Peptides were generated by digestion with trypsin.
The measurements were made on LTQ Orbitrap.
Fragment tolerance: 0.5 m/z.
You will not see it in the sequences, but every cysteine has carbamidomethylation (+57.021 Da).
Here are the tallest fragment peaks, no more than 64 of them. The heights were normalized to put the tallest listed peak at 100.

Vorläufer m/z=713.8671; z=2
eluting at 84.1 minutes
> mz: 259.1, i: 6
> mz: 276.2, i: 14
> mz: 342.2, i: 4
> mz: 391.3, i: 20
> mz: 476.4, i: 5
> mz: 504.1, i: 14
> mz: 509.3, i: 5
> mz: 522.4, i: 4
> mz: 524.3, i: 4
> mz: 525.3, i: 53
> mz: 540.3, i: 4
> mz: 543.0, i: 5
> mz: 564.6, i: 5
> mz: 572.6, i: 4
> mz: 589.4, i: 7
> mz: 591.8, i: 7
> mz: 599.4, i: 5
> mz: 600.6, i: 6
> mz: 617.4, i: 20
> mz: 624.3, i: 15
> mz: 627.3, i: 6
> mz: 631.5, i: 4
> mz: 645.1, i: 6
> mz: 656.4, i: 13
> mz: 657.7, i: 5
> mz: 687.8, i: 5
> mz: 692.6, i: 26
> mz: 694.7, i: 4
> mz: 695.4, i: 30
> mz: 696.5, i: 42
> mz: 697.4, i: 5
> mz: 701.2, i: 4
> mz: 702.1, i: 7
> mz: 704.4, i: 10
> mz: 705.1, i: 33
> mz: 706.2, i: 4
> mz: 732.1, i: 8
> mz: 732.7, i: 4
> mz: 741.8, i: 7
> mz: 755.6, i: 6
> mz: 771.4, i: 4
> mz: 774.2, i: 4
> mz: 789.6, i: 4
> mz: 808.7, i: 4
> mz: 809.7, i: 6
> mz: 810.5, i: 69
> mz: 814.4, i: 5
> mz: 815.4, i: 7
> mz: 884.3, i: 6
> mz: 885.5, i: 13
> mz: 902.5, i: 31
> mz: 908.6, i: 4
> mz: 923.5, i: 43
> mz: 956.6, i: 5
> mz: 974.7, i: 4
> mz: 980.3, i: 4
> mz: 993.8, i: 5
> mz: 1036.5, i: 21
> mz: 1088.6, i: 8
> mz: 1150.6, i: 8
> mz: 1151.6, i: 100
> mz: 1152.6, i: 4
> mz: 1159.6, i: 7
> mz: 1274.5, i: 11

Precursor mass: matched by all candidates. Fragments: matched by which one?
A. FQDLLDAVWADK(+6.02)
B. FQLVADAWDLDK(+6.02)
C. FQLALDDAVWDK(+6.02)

Answer: A (FQDLLDAVWADK(+6.02)). Series b and y, matched ions: 16 for A, 4 for B and 5 for C.

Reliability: very strong
Peaks accounted for:
ion	m/z
b2-NH3	259.1
b2	276.2
b3	391.3
a4	476.4
b4	504.1
y4	525.3
a5	589.4
b5-H2O	599.4
b5	617.4
y5	624.3
y6	695.4
precursor-H2O++	705.1
y7	810.5
b8-NH3	885.5
b8	902.5
y8	923.5
y9	1036.5
b9	1088.6
y10	1151.6
y10 M+1	1152.6
b10	1159.6